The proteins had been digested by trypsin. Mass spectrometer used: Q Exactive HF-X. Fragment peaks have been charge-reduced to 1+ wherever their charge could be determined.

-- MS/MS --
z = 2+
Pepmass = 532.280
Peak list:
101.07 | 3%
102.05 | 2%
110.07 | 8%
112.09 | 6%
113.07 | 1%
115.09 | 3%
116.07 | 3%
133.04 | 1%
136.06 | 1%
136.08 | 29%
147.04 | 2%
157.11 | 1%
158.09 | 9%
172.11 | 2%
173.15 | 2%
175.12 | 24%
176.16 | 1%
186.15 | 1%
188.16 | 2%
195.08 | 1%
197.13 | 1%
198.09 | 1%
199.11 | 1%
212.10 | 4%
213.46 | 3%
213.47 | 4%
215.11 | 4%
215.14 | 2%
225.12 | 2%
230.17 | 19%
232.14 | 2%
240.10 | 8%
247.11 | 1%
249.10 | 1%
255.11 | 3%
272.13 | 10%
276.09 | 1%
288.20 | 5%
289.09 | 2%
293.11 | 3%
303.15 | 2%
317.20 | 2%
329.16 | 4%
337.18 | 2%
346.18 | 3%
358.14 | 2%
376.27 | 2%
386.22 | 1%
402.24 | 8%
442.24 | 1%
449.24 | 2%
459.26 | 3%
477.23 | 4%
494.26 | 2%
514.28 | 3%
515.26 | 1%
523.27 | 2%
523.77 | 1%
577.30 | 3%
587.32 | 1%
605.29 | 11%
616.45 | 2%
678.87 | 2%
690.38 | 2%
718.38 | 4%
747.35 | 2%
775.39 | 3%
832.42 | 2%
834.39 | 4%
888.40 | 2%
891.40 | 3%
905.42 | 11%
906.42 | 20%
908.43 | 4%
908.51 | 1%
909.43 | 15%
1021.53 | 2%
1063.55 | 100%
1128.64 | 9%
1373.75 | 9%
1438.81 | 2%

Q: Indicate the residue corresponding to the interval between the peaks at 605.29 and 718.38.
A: The gap amounts to 113.09; the matching residue is leucine or isoleucine (L/I) at residue mass 113.08.

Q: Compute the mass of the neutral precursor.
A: Result 1062.545 Da; calc: (m/z − 1.00728) × 2.

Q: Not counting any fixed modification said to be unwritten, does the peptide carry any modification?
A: Yes, it carries a TMT 6/10/11-plex tag on the N-terminus and carbamidomethylation on C2.

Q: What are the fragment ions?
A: 1063.55 precursor, 175.12 y1, 230.17 cleaved tag, 605.29 b3, 272.13 y3-NH3, 158.09 y1-NH3, 112.09 imm R-NH3, 477.23 b2, 329.16 y4-NH3, 718.38 b4, 215.11 y2-NH3, 577.30 a3, 459.26 y5, 101.07 imm Q, 346.18 y4, 775.39 b5, 832.42 b6, 317.20 b1, 690.38 a4, 747.35 y7, 523.27 precursor-H2O^2+, 232.14 y2, 449.24 a2, 133.04 imm C(cam), 157.11 y1-H2O, 442.24 y5-NH3, 523.77 precursor-NH3^2+, 587.32 y6

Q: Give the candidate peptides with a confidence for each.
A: (tmt)-SC(cam)QLGGGR
Match probability: 0.99
Other candidates: none

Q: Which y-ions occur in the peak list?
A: y1, y2, y4, y5, y6 and y7.

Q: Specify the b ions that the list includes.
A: b1, b2, b3, b4, b5 and b6.